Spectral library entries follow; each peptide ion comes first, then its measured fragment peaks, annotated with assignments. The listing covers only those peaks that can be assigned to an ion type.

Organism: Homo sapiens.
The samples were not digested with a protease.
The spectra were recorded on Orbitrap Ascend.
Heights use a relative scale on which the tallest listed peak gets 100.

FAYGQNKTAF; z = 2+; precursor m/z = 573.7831
120.081 100 F immonium
136.076 55 Y immonium
166.086 30 y1
191.118 50 a2
219.113 19 b2
221.092 4 internal YG
237.123 10 y2
243.146 16 internal NK
382.174 5 b3
463.191 4 internal YGQN
466.263 5 y4
580.308 10 y5
691.340 7 y6-NH3
708.367 4 y6
765.390 34 y7
809.394 4 b7
892.431 4 b8-H2O
910.444 27 b8
911.433 7 y8-NH3
928.453 72 y8
981.482 14 b9
982.468 8 y9-NH3
999.492 15 y9
Conf.: 99%

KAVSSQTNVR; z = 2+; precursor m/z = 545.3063
200.140 1 b2
299.209 1 b3
473.273 3 b5
536.298 3 p-H2O^2
704.373 3 y6
791.402 13 y7
890.471 13 y8
961.508 14 y9
1089.597 100 p
Conf.: 99%